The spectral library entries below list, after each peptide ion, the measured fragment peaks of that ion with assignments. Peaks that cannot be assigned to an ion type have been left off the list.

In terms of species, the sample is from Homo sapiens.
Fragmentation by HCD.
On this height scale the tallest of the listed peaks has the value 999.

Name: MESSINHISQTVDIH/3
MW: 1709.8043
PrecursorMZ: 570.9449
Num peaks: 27
110.072 73 imm(H)
156.077 254 y1
233.096 413 a2
251.152 25 y2-18
261.091 444 b2
269.162 185 y2
348.124 43 b3
384.189 52 y3
400.174 24 b7^2
483.258 27 y4
525.274 25 y9^2
564.943 65 prec-18^3
565.270 80 prec-17^3
582.297 41 y10^2
582.797 51 y10^2+i
584.307 61 y5
638.844 42 y11^2
682.357 134 y12^2
712.365 25 y6
716.866 57 y13-18^2
717.365 91 y13-18^2+i
725.870 999 y13^2
781.393 169 y7-18
790.391 360 y14^2
799.398 158 y7
912.474 51 y8
1049.539 24 y9
Certainty: confident

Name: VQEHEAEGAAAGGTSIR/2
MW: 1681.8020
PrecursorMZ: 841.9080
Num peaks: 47
110.071 111 imm(H)
175.119 131 y1
211.107 97 b2-17
228.134 237 b2
239.113 78 EH-28 internal
249.097 65 EH-18 internal
258.108 29 QE internal
267.109 217 EH internal
288.203 29 y2
357.176 98 b3
375.233 37 y3
378.143 52 EHE-18 internal
396.151 104 EHE internal
466.240 145 a4
467.188 71 EHEA internal
494.236 397 b4
533.302 70 y5
590.328 297 y6
595.281 121 a5
623.278 597 b5
654.819 75 y14-18^2
661.362 298 y7
663.823 735 y14^2
666.320 37 a6
694.314 330 b6
719.339 165 y15-18^2
728.344 376 y15^2
732.398 359 y8
783.368 150 y16-18^2
792.373 110 y16^2
795.358 35 a7
803.433 171 y9
805.343 34 b7-18
823.357 432 b7
832.903 363 prec-18^2
860.458 799 y10
880.378 80 b8
951.415 156 b9
989.499 611 y11
1022.446 183 b10
1060.538 999 y12
1093.489 101 b11
1150.510 35 b12
1171.574 28 y13-18
1189.583 700 y13
1326.633 252 y14
1437.669 32 y15-18
Certainty: confident

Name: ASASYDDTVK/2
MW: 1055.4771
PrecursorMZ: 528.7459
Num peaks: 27
129.103 689 y1-18
130.087 151 y1-17
131.082 999 a2
136.076 291 imm(Y)
141.066 298 b2-18
147.113 335 y1
159.077 788 b2
212.103 362 b3-18
223.108 147 SY-28 internal
246.181 146 y2
251.103 59 SY internal
314.099 71 DDT-18 internal
332.108 88 DDT internal
347.229 213 y3
366.130 56 SYD internal
394.122 88 YDD internal
462.256 221 y4
481.155 55 SYDD internal
484.221 73 y9-18^2
495.173 70 YDDT internal
577.284 327 y5
740.348 394 y6
809.370 59 y7-18
827.379 671 y7
880.402 70 y8-18
898.415 355 y8
985.443 79 y9
Certainty: confident

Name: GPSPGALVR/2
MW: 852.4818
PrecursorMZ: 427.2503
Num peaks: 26
127.087 342 a2
155.082 356 b2
157.098 52 PS-28 internal
158.092 17 y1-17
167.082 32 PS-18 internal
175.120 201 y1
185.093 52 PS internal
224.104 338 b3-18
226.120 78 PGA internal
242.115 184 b3
242.151 27 GAL internal
257.162 41 y2-17
274.189 59 y2
306.696 219 y6^2
339.204 69 PGAL internal
341.208 62 y7-18^2
387.273 102 y3
438.274 35 PGALV internal
458.311 392 y4
498.307 10 y5-17
515.333 578 y5
595.364 37 y6-17
612.386 999 y6
681.405 39 y7-18
682.398 26 y7-17
699.418 393 y7
Certainty: confident